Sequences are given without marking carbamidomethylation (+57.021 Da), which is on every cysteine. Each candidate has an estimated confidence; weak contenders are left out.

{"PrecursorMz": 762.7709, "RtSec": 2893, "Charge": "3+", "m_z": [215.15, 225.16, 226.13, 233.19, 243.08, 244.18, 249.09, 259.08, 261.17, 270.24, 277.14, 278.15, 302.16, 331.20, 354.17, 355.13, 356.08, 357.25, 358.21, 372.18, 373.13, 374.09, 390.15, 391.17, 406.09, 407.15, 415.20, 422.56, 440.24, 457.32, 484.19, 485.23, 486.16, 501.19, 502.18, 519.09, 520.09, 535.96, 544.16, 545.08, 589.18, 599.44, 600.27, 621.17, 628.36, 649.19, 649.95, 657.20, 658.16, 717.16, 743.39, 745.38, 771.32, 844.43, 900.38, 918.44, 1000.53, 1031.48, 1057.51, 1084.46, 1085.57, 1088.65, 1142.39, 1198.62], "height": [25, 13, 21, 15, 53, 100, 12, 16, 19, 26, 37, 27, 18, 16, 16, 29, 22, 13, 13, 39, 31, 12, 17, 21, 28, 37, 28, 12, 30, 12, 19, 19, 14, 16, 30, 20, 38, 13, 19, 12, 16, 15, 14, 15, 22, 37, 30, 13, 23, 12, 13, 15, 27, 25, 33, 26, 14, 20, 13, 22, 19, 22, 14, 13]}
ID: RPIGSFIFLGPTGVGK[Butyryl]TELAR
Estimated confidence: speculative
Also possible: none
What each peak is:
407.15	b4-NH3
900.38	b17++ or b8-H2O
771.32	b7
918.44	b8
844.43	y7
658.16	b6
628.36	y12++
1088.65	b10
226.13	a2
1031.48	b9
589.18	y5
1000.53	y9
535.96	b10-H2O++
1198.62	y11

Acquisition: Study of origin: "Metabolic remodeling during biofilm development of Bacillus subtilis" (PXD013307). The sample derives from Bacillus subtilis subsp. subtilis NCIB 3610 = ATCC 6051 = DSM 10. The sample: strain: NCIB 3610; material: pellicle biofilm cells; time: 28 h. Enzymatic digestion was performed using trypsin. Precursors were fragmented using HCD. Fragments were measured at unit resolution, so match them within 0.5 m/z.